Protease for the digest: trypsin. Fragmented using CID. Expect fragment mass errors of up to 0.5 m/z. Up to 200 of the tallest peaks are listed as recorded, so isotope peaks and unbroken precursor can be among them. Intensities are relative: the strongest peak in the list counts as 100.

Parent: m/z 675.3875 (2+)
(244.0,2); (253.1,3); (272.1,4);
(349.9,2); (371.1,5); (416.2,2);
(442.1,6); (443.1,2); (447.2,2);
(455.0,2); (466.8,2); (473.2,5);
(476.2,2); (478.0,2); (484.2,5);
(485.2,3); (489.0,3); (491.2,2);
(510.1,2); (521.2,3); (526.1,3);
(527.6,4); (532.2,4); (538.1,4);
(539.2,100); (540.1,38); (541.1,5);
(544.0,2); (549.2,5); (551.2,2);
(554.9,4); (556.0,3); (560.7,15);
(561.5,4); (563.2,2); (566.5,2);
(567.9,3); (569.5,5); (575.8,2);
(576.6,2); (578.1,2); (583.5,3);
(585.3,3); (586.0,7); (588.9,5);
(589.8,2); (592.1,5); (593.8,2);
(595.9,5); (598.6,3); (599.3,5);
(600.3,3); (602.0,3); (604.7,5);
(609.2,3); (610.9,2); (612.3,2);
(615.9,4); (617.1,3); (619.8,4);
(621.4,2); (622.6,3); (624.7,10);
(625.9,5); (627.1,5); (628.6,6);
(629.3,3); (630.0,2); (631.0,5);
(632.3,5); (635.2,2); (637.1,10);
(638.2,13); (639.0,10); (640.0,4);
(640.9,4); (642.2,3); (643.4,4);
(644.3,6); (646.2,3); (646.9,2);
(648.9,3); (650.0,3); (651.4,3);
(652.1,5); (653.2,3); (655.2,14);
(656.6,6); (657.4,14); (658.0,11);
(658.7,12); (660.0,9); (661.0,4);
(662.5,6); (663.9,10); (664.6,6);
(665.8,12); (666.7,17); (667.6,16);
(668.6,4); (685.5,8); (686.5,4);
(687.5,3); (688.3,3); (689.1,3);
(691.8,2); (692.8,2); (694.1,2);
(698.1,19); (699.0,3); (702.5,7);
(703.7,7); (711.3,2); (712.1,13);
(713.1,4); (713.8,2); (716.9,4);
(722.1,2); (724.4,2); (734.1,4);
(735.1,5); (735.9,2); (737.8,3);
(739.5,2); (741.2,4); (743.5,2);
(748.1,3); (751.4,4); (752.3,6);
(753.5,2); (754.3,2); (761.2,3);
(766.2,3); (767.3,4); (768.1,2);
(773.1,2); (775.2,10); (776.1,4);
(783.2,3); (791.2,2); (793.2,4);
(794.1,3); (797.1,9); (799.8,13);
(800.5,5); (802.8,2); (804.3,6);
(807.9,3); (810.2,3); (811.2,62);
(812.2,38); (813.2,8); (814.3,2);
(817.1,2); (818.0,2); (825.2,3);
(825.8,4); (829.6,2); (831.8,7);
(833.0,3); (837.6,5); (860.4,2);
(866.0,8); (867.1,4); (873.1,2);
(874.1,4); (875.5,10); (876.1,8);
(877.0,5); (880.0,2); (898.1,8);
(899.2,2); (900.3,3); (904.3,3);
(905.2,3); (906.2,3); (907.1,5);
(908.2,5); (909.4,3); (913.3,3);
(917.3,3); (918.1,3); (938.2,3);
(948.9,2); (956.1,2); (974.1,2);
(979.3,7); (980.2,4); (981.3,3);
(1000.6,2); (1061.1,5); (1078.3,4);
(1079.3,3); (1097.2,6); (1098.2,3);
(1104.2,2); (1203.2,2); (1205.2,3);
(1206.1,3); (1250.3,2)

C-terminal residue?
That is lysine (K).

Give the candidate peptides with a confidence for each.
DGVVLDLVPPPTK
Certainty: near certain, 99%

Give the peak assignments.
371.1 (b4), 442.1 (y4), 443.1 (y4+i), 539.2 (y5), 540.1 (y5+i), 638.2 (y6), 712.1 (b7), 713.1 (b7+i), 811.2 (b8), 812.2 (b8+i)

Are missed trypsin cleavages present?
No missed sites.

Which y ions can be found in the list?
y4, y5 and y6.

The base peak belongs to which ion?
It is y5 at m/z 539.2: the last 5 residues (PPPTK), charge 1+.